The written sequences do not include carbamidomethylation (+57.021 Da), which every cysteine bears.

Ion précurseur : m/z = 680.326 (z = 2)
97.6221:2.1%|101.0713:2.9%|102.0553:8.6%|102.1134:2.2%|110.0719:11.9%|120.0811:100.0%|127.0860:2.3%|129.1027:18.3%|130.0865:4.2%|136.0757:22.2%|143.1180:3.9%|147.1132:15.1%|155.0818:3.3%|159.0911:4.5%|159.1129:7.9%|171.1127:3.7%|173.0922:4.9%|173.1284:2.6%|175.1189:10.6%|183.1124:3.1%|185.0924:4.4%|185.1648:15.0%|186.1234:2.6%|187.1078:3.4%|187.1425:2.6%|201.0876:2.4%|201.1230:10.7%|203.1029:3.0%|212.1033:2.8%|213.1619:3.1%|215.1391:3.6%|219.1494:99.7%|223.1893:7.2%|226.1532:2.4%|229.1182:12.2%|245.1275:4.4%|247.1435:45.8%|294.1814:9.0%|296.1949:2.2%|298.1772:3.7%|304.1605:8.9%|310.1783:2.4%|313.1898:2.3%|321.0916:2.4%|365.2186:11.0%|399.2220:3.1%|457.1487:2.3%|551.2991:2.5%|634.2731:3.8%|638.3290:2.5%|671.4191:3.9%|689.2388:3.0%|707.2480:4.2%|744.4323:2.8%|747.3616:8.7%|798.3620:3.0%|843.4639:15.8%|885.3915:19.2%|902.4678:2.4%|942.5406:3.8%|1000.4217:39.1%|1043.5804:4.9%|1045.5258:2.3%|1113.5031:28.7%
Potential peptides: {"FVIDSCSWAFK": "secure"}
Modified residues: only the fixed ones
Monoisotopic mass: 1358.6329 Da
Protein: Importin N-terminal domain-containing protein (BJF96_g6232, A0A444RYN2)
Protein positions: 872-882
Taxon: Verticillium dahliae
Residues the ladder does not order: F1-V2
Explained peaks:
97.6221:2.1% [none]|101.0713:2.9% [none]|102.0553:8.6% [none]|102.1134:2.2% [none]|110.0719:11.9% [none]|120.0811:100.0% [immonium F]|127.0860:2.3% [none]|129.1027:18.3% [y1-H2O]|130.0865:4.2% [y1-NH3]|136.0757:22.2% [none]|143.1180:3.9% [none]|147.1132:15.1% [y1]|155.0818:3.3% [none]|159.0911:4.5% [immonium W]|159.1129:7.9% [none]|171.1127:3.7% [none]|173.0922:4.9% [none]|173.1284:2.6% [none]|175.1189:10.6% [none]|183.1124:3.1% [none]|185.0924:4.4% [none]|185.1648:15.0% [VI-CO internal]|186.1234:2.6% [none]|187.1078:3.4% [none]|187.1425:2.6% [none]|201.0876:2.4% [none]|201.1230:10.7% [ID-CO internal]|203.1029:3.0% [none]|212.1033:2.8% [none]|213.1619:3.1% [VI internal]|215.1391:3.6% [none]|219.1494:99.7% [a2]|223.1893:7.2% [none]|226.1532:2.4% [none]|229.1182:12.2% [ID internal]|245.1275:4.4% [none]|247.1435:45.8% [b2]|294.1814:9.0% [y2]|296.1949:2.2% [none]|298.1772:3.7% [none]|304.1605:8.9% [none]|310.1783:2.4% [none]|313.1898:2.3% [none]|321.0916:2.4% [none]|365.2186:11.0% [y3]|399.2220:3.1% [none]|457.1487:2.3% [none]|551.2991:2.5% [y4]|634.2731:3.8% [none]|638.3290:2.5% [y5]|671.4191:3.9% [none]|689.2388:3.0% [none]|707.2480:4.2% [none]|744.4323:2.8% [none]|747.3616:8.7% [none]|798.3620:3.0% [y6]|843.4639:15.8% [none]|885.3915:19.2% [y7]|902.4678:2.4% [none]|942.5406:3.8% [none]|1000.4217:39.1% [y8]|1043.5804:4.9% [none]|1045.5258:2.3% [none]|1113.5031:28.7% [y9]

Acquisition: Sample source (organism): Verticillium dahliae JR2. Sample conditions: strain: JR2; material: mycelium; medium: simulated xylem medium; time: 2 days; extract: GFP pull-down eluate. Digestion of the proteins employed trypsin. MS used: Q Exactive HF. Charge deconvolution was applied to those fragments whose charge was readable.